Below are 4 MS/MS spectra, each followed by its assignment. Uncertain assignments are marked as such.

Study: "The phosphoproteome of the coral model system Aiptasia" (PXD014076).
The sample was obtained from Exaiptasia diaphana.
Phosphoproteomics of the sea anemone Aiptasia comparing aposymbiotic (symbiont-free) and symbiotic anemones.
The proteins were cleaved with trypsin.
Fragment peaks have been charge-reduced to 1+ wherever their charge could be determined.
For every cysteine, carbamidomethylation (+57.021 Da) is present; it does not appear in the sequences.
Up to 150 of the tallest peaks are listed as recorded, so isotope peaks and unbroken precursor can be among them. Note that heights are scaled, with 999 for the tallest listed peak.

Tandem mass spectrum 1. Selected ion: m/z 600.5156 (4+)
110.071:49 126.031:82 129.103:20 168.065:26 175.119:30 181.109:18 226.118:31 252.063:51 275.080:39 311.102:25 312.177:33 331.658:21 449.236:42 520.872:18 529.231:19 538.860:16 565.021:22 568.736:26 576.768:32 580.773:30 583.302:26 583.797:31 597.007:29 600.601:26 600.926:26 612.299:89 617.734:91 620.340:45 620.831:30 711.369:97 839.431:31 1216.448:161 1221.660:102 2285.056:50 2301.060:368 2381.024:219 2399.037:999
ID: HANRNS[Phospho]SDNGTPQTQVYHHR - 75%; alternatively HANRNSS[Phospho]DNGTPQTQVYHHR - 15%
The peaks do not settle the modification site.
Interpreted peaks (first sequence):
y1	175.119
y2	312.177
y3	449.236
y4	612.299
y5	711.369
y6	839.431
y9++	583.302
b11++	617.734
b14+++	520.872
b6-H3PO4++	331.658
b11-H2O	1216.448
b11-H3PO4++	568.736
a2	181.109
prec	2399.037
immonium H	110.071

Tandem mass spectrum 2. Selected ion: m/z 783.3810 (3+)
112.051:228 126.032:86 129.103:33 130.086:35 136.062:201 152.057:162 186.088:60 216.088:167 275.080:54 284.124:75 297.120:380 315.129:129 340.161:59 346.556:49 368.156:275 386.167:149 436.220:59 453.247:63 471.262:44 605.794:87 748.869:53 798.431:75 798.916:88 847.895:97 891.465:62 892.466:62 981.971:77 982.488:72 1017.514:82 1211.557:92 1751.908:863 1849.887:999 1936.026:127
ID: EGQAIGVVITAS[Phospho]HNPVYDNGVK - 60%; alternatively EGQAIGVVIT[Phospho]ASHNPVYDNGVK - 30%
The peaks do not settle the modification site.
Protein: Phosphoacetylglucosamine mutase (A0A913Y410)
Interpreted peaks (first sequence):
y8	891.465
y17	1849.887
y18++	981.971
y19++	1017.514
b3	315.129
b4	386.167
y1-H2O	129.103
y1-NH3	130.086
y11-H3PO4	1211.557
y14-H3PO4++	748.869
y17-H3PO4	1751.908
y19-H3PO4	1936.026
b3-H2O	297.120
b4-H2O	368.156
int. GQ	186.088
y8 13C	892.466

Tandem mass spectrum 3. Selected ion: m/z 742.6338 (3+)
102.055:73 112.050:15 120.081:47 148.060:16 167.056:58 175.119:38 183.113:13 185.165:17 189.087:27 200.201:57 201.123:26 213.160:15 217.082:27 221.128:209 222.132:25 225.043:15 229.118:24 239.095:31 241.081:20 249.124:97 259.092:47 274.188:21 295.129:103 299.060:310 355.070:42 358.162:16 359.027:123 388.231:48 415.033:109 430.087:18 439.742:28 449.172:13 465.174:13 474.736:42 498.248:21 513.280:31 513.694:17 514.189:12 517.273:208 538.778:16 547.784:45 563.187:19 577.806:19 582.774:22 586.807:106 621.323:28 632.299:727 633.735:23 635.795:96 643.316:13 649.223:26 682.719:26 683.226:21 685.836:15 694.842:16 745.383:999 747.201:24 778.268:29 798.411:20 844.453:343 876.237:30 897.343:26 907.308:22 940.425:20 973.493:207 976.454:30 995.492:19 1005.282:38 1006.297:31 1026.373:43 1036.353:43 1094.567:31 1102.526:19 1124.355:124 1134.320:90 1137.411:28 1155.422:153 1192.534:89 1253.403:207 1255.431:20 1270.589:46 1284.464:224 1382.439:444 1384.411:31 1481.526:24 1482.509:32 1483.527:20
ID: TFPHDDS[Phospho]DEEEVIDENVR - 98%
Molecular formula: C89H133N24O41P
Calculated mass: 2224.8798 Da
Mass error: -0.1 ppm
Bond coverage: 10 of 17
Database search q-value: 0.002
Interpreted peaks:
y1	175.119
y2	274.188
y3	388.231
y4	517.273
y5	632.299
y6	745.383
y7	844.453
y8	973.493
b2	249.124
b9	1124.355
b10	1253.403
b11	1382.439
b8-H3PO4	897.343
b8-H3PO4++	449.172
b9-H3PO4++	513.694
b10-H3PO4	1155.422
b11-H3PO4	1284.464
b11-H2O++	682.719
a2	221.128
int. VI-CO	185.165
int. EV-CO	201.123
int. VI	213.160
int. EV	229.118
int. EE-H2O	241.081
int. EE	259.092
int. EEV	358.162
int. PHDD	465.174
int. PHDDS[Phospho]D	747.201
immonium E	102.055
immonium F	120.081
a2 13C	222.132
b11-H2O++ 13C	683.226

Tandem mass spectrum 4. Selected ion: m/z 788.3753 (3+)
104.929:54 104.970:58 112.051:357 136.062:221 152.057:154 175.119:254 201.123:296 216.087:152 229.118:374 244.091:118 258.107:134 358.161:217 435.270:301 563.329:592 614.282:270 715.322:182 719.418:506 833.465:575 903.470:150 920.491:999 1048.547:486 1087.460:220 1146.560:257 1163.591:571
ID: DLEQQTQEDIDQSNGVQFIR - 99%
Molecular formula: C98H155N29O39
Calculated mass: 2362.1037 Da
Mass error: +0.2 ppm
Bond coverage: 13 of 19
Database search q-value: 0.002
Protein: Coronin (A0A913Y1F7)
Interpreted peaks:
y1	175.119
y3	435.270
y4	563.329
y6	719.418
y7	833.465
y8	920.491
y9	1048.547
y10	1163.591
b2	229.118
b3	358.161
b5	614.282
b6	715.322
b9	1087.460
y8-NH3	903.470
y10-NH3	1146.560
a2	201.123
int. DQ	244.091
int. EQ	258.107